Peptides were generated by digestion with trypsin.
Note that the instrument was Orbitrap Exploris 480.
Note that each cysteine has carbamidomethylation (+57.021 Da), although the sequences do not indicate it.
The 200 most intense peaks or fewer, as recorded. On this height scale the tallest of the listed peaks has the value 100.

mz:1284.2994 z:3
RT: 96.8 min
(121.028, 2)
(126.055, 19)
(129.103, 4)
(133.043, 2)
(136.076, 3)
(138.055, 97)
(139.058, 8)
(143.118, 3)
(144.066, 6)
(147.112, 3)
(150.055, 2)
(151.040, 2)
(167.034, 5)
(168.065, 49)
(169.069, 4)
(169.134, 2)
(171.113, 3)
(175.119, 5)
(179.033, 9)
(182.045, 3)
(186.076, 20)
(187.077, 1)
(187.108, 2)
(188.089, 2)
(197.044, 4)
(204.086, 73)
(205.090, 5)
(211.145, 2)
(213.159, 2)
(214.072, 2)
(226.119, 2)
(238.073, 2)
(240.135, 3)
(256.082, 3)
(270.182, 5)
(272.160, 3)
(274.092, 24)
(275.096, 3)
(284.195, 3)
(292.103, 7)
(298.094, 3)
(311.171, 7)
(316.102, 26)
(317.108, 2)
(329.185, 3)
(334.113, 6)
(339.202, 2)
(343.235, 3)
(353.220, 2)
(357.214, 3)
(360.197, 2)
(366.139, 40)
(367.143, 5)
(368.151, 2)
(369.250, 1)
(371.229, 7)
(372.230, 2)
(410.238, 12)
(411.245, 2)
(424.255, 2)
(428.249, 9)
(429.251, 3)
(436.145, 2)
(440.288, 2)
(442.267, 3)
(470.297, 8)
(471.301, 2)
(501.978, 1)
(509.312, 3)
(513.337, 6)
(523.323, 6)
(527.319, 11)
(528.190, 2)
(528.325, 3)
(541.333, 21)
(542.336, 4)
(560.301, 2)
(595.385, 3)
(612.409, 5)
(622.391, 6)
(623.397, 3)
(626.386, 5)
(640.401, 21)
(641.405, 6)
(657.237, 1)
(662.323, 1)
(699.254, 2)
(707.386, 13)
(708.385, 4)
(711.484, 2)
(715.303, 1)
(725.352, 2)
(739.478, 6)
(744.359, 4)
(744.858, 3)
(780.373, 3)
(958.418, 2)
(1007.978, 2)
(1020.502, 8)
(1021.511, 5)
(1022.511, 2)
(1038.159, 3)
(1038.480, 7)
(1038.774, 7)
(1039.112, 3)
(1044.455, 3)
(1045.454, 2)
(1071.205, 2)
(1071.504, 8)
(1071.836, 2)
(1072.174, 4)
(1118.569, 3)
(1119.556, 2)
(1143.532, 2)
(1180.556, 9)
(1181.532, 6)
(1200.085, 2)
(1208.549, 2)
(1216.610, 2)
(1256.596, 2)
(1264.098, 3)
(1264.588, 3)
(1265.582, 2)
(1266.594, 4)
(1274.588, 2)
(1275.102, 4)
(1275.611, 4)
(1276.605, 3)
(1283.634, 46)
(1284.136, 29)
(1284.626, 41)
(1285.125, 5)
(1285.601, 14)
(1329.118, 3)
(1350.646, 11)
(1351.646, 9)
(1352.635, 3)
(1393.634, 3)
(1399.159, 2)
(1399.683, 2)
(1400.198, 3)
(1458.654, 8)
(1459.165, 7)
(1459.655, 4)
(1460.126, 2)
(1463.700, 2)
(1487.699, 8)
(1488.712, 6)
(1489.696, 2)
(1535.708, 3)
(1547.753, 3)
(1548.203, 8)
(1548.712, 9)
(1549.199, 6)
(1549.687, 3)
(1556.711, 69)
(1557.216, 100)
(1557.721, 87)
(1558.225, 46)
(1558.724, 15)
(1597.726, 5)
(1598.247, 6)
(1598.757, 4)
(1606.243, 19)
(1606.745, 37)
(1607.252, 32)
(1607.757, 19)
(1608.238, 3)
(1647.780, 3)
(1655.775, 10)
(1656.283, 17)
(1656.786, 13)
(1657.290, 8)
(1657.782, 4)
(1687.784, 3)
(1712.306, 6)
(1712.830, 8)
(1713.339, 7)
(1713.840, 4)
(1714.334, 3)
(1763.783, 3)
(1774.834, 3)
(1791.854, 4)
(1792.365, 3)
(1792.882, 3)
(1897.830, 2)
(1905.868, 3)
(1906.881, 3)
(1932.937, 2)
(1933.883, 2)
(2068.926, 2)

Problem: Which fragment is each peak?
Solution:
175.119  y(1)+
360.197  y(3)+
707.386  y(6)+
1020.502  y(9)+
1180.556  y(10)+
1350.646  y(12)+
1487.699  y(13)+
744.359  y(13)++
1774.834  y(16)+
1905.868  y(17)+
2068.926  y(18)+
1264.098  y(22)++
1458.654  y(25)++
1556.711  y(27)++
1606.243  y(28)++
1655.775  y(29)++
1712.306  y(30)++
171.113  b(2)+
270.182  b(3)+
357.214  b(4)+
428.249  b(5)+
541.333  b(6)+
640.401  b(7)+
739.478  b(8)+
1548.203  y(27)-NH3++
1597.726  y(28)-NH3++
339.202  b(4)-H2O+
410.238  b(5)-H2O+
523.323  b(6)-H2O+
622.391  b(7)-H2O+
1687.784  b(31)-H2O++
143.118  a(2)+
513.337  a(6)+
612.409  a(7)+
272.160  int SAL
284.195  int ALV
371.229  int IVSA
133.043  imm C(cam)
136.076  imm Y
372.230  int IVSA M+1
411.245  b(5)-H2O+ M+1
429.251  b(5)+ M+1
542.336  b(6)+ M+1
623.397  b(7)-H2O+ M+1
641.405  b(7)+ M+1
708.385  y(6)+ M+1
744.858  y(13)++ M+1
1021.511  y(9)+ M+1
1022.511  y(9)+ M+2
1351.646  y(12)+ M+1
1459.165  y(25)++ M+1
1459.655  y(25)++ M+2
1488.712  y(13)+ M+1
1548.712  y(27)-NH3++ M+1
1557.216  y(27)++ M+1
1557.721  y(27)++ M+2
1558.225  y(27)++ M+3
1606.745  y(28)++ M+1
1607.252  y(28)++ M+2
1607.757  y(28)++ M+3
1656.283  y(29)++ M+1
1656.786  y(29)++ M+2
1657.290  y(29)++ M+3
1906.881  y(17)+ M+1

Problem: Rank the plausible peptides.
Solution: GIVSALVVPVMEEESNKYMSTVHGICPTDFTVNAR [very strong]

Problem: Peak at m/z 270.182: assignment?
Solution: The m/z 270.182 peak is b(3)+, meaning the first 3 residues (GIV), charge 1+.